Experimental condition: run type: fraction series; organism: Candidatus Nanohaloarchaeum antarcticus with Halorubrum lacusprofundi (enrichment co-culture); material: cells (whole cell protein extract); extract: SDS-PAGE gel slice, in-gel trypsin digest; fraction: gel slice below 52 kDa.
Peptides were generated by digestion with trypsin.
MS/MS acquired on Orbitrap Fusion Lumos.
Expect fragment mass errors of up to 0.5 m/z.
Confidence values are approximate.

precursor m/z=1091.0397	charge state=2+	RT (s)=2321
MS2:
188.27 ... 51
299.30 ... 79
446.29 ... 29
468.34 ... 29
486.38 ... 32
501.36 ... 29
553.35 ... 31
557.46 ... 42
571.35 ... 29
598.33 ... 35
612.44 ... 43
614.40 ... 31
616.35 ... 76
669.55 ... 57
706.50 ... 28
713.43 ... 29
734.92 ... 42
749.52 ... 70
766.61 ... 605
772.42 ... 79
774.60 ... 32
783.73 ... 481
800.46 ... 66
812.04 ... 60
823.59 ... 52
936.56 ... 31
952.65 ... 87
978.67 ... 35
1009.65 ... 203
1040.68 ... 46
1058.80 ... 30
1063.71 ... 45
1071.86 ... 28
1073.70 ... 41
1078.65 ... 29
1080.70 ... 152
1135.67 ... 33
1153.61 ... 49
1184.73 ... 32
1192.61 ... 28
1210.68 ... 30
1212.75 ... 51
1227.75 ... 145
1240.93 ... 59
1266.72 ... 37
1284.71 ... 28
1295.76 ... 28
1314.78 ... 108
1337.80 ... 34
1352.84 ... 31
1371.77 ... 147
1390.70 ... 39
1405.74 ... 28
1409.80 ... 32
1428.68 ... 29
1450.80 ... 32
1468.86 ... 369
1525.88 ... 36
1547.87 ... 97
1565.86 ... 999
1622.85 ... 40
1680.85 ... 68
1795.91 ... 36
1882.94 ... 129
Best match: [Carbamidomethyl]-LQSDDPPGSFAGWPGPNLLR
ID confidence: weak, 60%
Measured neutral mass: 2180.065 Da
Peaks accounted for: {"1565.86": "y15", "766.61": "y7", "783.73": "y15^2+", "1468.86": "y14", "1009.65": "y9", "1080.70": "y10", "1371.77": "y13", "1227.75": "y11", "1882.94": "y18", "1314.78": "y12", "1547.87": "y15-H2O", "952.65": "y8", "299.30": "b2", "616.35": "b5", "749.52": "y7-NH3", "1680.85": "y16", "669.55": "y6", "1212.75": "b12-NH3", "1063.71": "y10-NH3", "612.44": "y5", "734.92": "y14^2+", "1795.91": "y17", "598.33": "b5-H2O", "1450.80": "y14-H2O", "936.56": "b9-H2O", "614.40": "y11^2+", "1210.68": "y11-NH3", "713.43": "b6", "501.36": "b4"}